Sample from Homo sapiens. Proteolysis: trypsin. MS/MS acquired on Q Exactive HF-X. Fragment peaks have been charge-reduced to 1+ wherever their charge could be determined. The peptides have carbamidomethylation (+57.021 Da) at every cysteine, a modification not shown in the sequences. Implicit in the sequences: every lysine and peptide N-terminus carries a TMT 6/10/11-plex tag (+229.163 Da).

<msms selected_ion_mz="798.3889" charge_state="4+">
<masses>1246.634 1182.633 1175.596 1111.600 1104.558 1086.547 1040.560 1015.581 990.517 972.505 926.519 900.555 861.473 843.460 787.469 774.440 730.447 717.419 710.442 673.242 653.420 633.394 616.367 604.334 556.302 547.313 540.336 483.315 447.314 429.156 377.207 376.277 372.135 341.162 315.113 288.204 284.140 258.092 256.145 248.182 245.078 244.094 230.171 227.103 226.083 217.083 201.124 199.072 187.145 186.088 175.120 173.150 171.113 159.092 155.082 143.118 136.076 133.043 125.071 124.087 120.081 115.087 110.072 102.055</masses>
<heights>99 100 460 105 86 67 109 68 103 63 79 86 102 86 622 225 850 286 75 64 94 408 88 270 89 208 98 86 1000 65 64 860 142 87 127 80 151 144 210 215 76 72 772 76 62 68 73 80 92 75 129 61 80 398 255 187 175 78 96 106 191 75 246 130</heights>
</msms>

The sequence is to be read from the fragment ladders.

Precursor: m/z 798.3889; charge: 4+; neutral mass: 3189.526 Da.

y series, C-terminal residue first, counted from water plus a proton (19.018):
y1 376.277: +357.259 = K(+229.16)
y2 447.314: +71.037 = A
y3 633.394: +186.080 = W
y4 730.447: +97.053 = P
y5 787.469: +57.022 = G
y6 900.555: +113.086 = L/I
y7 1015.581: +115.026 = D
MH+ - last y ion: 2174.95 = a gap, left open

b series | from N-terminus | start H+ (1.007):
b1 377.207: +376.200 = M(+15.99) with the terminal +229.16
b3 547.313: +170.106 = a gap, perhaps A + V, or G + L/I
b4 604.334: +57.021 = G
b5 717.419: +113.085 = L/I
b6 774.440: +57.021 = G
b7 861.473: +87.033 = S
b8 990.517: +129.044 = E
b9 1104.558: +114.041 = N
b10 1175.596: +71.038 = A
b11 1246.634: +71.038 = A

Joining the ladders at b 1246.634 and y 1015.581: 929.33 = a gap, left open

The steps fix M(ox)<170.106>GLGSENAA<929.33>DLGPWAK, where a mass stands for residues that they leave open. Any L could be I.

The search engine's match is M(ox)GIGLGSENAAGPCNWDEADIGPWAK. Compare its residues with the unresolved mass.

Gap 170.106 -> GI (170.106)
Gap 929.33 -> GPC(cam)NWDEA (929.334)
Calculated mass 3189.527 Da; observed 3189.526 Da.

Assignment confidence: 0.99
Annotated peaks:
376.277,y1
447.314,y2
633.394,y3
730.447,y4
787.469,y5
900.555,y6
1015.581,y7
377.207,b1
547.313,b3
604.334,b4
717.419,b5
774.440,b6
861.473,b7
990.517,b8
1104.558,b9
1175.596,b10
1246.634,b11
616.367,y3-NH3
483.315,b3-CH4SO
540.336,b4-CH4SO
653.420,b5-CH4SO
710.442,b6-CH4SO
843.460,b7-H2O
926.519,b8-CH4SO
972.505,b8-H2O
1040.560,b9-CH4SO
1086.547,b9-H2O
1111.600,b10-CH4SO
1182.633,b11-CH4SO
143.118,int GI-CO
155.082,int GP
171.113,int GI
186.088,int NA
199.072,int SE-H2O
217.083,int SE
226.083,int EN-H2O
244.094,int EN
245.078,int DE
256.145,int PW-CO
258.092,int PC
284.140,int PW
315.113,int GPC
341.162,int GPW
372.135,int PCN
429.156,int GPCN
673.242,int PCNWD
102.055,immonium E
133.043,immonium C(cam)
159.092,immonium W
230.171,intact tag